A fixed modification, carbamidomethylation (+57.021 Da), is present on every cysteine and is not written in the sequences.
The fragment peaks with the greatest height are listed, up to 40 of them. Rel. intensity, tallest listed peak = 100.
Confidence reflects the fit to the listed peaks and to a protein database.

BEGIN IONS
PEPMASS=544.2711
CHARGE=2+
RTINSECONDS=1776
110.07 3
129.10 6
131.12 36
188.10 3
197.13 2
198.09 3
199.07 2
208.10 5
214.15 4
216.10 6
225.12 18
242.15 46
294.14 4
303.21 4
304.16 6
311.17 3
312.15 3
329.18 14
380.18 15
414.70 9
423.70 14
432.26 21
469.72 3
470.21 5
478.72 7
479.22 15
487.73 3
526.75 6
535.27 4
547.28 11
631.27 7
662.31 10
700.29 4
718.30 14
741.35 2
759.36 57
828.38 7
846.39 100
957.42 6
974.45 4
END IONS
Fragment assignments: 303.21 is y2 +RK; 432.26 is y3 +E; 547.28 is y4 +D; 662.31 is y5 +D; 759.36 is y6 +P; 380.18 is y6 2+; 846.39 is y7 +S; 423.70 is y7 2+; 974.45 is y8 +Q; 487.73 is y8 2+; 242.15 is b2 +LQ; 329.18 is b3 +S; 129.10 is y1-H2O; 741.35 is y6-H2O; 828.38 is y7-H2O; 414.70 is y7-H2O 2+; 957.42 is y8-NH3; 478.72 is y8-H2O 2+; 479.22 is y8-NH3 2+; 225.12 is b2-NH3; 311.17 is b3-H2O; 312.15 is b3-NH3; 214.15 is a2; 535.27 is p-H2O 2+; 188.10 is internal QS-CO; 198.09 is internal QS-H2O; 216.10 is internal QS
Best hit: LQSPDDERK, 0.99
Modified residues: none
Molecular formula: C44H74N14O18
Error: -2.7 ppm
Share of listed intensity explained: 80%
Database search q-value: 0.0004
Protein match: Glycinin G4 (GY4, P02858)
Residues: 252-260
Species: Glycine max
Residues the ladder does not order: R8-K9

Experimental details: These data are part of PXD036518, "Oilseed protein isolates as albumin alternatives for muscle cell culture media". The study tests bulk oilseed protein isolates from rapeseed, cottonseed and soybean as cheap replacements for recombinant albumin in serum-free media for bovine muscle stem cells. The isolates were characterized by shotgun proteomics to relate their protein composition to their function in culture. Alkaline extraction (pH 12.5), acid precipitation (pH 4.5), resolubilization at pH 7.2, 3 kDa ultrafiltration; DTT/IAA, S-trap trypsin digestion; nanoLC C18 100-min gradient, Orbitrap Exploris 480 DDA. Sample details: organism: Glycine max; material: soybean protein isolate; extract: alkaline extraction, acid precipitation, soluble at pH 7.2, ultrafiltration 3 kDa. Proteolysis was carried out with trypsin. Instrument and fragmentation method: Orbitrap Exploris 480, HCD.